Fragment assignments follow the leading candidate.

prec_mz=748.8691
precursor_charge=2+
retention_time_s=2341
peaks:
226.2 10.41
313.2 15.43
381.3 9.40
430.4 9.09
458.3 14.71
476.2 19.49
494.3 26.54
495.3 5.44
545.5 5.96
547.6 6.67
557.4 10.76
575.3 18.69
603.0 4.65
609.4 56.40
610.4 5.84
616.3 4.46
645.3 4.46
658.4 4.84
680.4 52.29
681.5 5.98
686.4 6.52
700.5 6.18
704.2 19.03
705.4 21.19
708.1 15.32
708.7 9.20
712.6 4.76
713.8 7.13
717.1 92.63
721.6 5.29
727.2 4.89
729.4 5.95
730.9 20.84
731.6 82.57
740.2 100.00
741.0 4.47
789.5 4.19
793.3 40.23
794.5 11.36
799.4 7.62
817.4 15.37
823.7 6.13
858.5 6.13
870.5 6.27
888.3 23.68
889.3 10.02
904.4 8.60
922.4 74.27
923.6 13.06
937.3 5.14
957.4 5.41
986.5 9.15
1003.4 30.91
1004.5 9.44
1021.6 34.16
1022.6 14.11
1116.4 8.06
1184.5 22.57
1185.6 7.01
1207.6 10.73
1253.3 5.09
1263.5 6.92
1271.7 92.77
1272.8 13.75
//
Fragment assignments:
381.3 → y3
494.3 → y4
609.4 → y5
680.4 → y6
793.3 → y7
922.4 → y8
1021.6 → y9
1184.5 → y10
1271.7 → y11
700.5 → y12++
226.2 → b2
313.2 → b3
476.2 → b4
575.3 → b5
704.2 → b6
817.4 → b7
888.3 → b8
1003.4 → b9
1263.5 → b11
904.4 → y8-H2O
458.3 → b4-H2O
557.4 → b5-H2O
686.4 → b6-H2O
799.4 → b7-H2O
870.5 → b8-H2O
986.5 → b9-NH3
789.5 → a7
740.2 → precursor-H2O++
495.3 → y4 13C
610.4 → y5 13C
681.5 → y6 13C
794.5 → y7 13C
889.3 → b8 13C
923.6 → y8 13C
1022.6 → y9 13C
1185.6 → y10 13C
1272.8 → y11 13C
Best hit: PQSYVELADLM[Oxidation]SK (near certain)
Mods: oxidation on M11
Formula: C65H105N15O23S
Error: +0.5 ppm
Cleavages seen: 11 of 12

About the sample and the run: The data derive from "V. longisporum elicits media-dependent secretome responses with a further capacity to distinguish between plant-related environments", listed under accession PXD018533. The sample comes from Verticillium longisporum. Experimental condition: strain: Vl43; material: culture supernatant (exoproteome); medium: simulated xylem medium; time: 4 days in test medium after 4 days pre-culture. Digestion was done with trypsin. Spectra were acquired by CID fragmentation; the instrument was LTQ Orbitrap Velos. Fragment tolerance: 0.5 m/z.